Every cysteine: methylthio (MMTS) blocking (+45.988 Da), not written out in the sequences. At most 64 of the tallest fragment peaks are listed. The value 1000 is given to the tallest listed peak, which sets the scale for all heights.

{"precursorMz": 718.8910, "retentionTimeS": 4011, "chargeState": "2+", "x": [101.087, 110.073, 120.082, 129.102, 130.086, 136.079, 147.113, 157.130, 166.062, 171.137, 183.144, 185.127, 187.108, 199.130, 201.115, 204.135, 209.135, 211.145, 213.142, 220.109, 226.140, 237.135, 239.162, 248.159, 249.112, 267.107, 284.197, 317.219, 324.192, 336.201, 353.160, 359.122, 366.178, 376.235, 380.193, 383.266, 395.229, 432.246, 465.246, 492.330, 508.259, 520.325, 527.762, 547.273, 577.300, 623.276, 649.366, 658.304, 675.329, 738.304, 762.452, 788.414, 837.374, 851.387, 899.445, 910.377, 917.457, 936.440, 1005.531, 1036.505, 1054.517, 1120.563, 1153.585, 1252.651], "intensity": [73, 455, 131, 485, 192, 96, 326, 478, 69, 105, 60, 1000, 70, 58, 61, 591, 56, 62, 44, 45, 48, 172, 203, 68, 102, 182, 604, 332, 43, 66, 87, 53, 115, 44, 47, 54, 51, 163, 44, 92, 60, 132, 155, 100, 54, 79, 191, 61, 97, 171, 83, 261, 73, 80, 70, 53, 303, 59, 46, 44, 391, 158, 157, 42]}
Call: ALVVHELQDDLGK
Chance of being right: 0.99
Modifications: none | Molecular formula: C63H105N17O21 | Monoisotopic mass: 1435.7671 Da | Bonds covered: 11 of 12 | Observed mass: 1435.767 Da
Peaks accounted for: 147.11 -> y1+, 204.14 -> y2+, 317.22 -> y3+, 432.25 -> y4+, 547.27 -> y5+, 675.33 -> y6+, 788.41 -> y7+, 917.46 -> y8+, 1054.52 -> y9+, 527.76 -> y9++, 1153.59 -> y10+, 577.30 -> y10++, 1252.65 -> y11+, 185.13 -> b2+, 284.20 -> b3+, 383.27 -> b4+, 520.33 -> b5+, 649.37 -> b6+, 762.45 -> b7+, 1005.53 -> b9+, 1120.56 -> b10+, 129.10 -> y1-H2O+, 130.09 -> y1-NH3+, 187.11 -> y2-NH3+, 658.30 -> y6-NH3+, 899.45 -> y8-H2O+, 1036.51 -> y9-H2O+, 492.33 -> a5+, 237.14 -> internal-VH, 267.11 -> internal-HE, 336.20 -> internal-VVH, 359.12 -> internal-QDD, 366.18 -> internal-VHE, 380.19 -> internal-HEL, 465.25 -> internal-VVHE, 110.07 -> imm. H

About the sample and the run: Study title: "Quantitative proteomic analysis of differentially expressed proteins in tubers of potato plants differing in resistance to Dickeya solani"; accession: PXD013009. Sample organism: Solanum tuberosum. The study compares tuber proteomes of potato cultivars and diploid Solanum hybrid clones that are highly resistant or susceptible to the soft-rot bacterium Dickeya solani. Tubers were wounded and inoculated with bacteria, mock-inoculated with water, or left intact, and sampled 8 hours later for label-free proteomics. Sample details: material: tuber tissue. The digesting enzyme was trypsin. Source instrument: Q Exactive.